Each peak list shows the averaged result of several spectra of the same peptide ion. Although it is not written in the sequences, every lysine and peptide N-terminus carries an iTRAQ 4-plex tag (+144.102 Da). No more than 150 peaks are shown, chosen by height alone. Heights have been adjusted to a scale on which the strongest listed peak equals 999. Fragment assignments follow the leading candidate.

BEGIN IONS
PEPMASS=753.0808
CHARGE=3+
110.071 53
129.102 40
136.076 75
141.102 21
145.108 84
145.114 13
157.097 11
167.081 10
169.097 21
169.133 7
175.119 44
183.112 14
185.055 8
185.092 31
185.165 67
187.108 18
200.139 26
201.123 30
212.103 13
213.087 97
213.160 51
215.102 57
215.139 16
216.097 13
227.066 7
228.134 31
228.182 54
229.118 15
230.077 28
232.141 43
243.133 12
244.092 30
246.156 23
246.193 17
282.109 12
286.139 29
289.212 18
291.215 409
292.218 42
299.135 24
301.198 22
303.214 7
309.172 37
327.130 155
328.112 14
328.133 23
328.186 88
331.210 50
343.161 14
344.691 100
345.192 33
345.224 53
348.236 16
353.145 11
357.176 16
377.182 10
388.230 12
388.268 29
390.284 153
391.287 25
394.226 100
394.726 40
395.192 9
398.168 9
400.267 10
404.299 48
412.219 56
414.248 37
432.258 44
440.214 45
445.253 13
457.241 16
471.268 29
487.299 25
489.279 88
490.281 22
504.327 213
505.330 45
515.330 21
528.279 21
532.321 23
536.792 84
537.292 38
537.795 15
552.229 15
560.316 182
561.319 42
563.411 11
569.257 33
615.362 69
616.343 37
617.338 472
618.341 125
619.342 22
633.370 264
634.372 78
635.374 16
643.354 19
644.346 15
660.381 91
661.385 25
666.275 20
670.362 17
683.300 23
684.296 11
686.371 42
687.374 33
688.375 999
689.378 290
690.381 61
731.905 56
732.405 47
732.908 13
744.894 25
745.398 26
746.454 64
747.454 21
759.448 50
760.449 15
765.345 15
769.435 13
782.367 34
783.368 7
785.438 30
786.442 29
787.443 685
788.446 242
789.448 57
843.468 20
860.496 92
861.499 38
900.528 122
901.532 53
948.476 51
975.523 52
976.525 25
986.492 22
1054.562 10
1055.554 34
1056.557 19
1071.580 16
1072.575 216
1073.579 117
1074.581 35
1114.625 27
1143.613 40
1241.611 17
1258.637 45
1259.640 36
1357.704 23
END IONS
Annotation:
291.215 → y1
390.284 → y2
504.327 → y3
633.370 → y4
746.454 → y5
860.496 → y6
975.523 → y7
1072.575 → y8
536.792 → y8^2
1143.613 → y9
1258.637 → y10
1357.704 → y11
785.438 → y13^2
232.141 → b1
331.210 → b2
432.258 → b3
489.279 → b4
560.316 → b5
617.338 → b6
688.375 → b7
787.443 → b8
900.528 → b9
1114.625 → b11
487.299 → y3-17
615.362 → y4-18
616.343 → y4-17
843.468 → y6-17
1054.562 → y8-18
1055.554 → y8-17
528.279 → y8-17^2
1241.611 → y10-17
414.248 → b3-18
471.268 → b4-18
670.362 → b7-18
769.435 → b8-18
303.214 → a2
532.321 → a5
660.381 → a7
759.448 → a8
141.102 → int(AP-28)
169.097 → int(AP)
183.112 → int(VT-18)
185.092 → int(PD-28)
185.165 → int(VI-28)
187.108 → int(VD-28)
200.139 → int(NI-28)
201.123 → int(VT)
213.087 → int(PD)
213.160 → int(VI)
215.102 → int(VD)
215.139 → int(IE-28)
216.097 → int(EN-28)
228.134 → int(NI)
230.077 → int(DN)
243.133 → int(IE)
244.092 → int(EN)
286.139 → int(VDA)
327.130 → int(PDN)
328.186 → int(IVD)
343.161 → int(DNI)
357.176 → int(NIE)
398.168 → int(APDN)
440.214 → int(PDNI)
569.257 → int(PDNIE)
683.300 → int(PDNIEN)
145.108 → whole tag
292.218 → y1 M+1
328.133 → int(PDN) M+1
391.287 → y2 M+1
490.281 → b4 M+1
505.330 → y3 M+1
537.292 → y8^2 M+1
537.795 → y8^2 M+2
561.319 → b5 M+1
618.341 → b6 M+1
619.342 → b6 M+2
634.372 → y4 M+1
635.374 → y4 M+2
661.385 → a7 M+1
684.296 → int(PDNIEN) M+1
689.378 → b7 M+1
690.381 → b7 M+2
747.454 → y5 M+1
760.449 → a8 M+1
788.446 → b8 M+1
789.448 → b8 M+2
861.499 → y6 M+1
901.532 → b9 M+1
976.525 → y7 M+1
1056.557 → y8-17 M+1
1073.579 → y8 M+1
1074.581 → y8 M+2
1259.640 → y10 M+1
Leading candidate: SVTGAGAVIVDAPDNIENVK
Estimated confidence: 99%
Other contenders: none
PTMs: only the fixed ones; Chemical formula: C92[13C]6H165N25[15N]2O33; Explained intensity: 82%

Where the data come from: Origin (species): Plasmodium falciparum. Ions fragmented via HCD.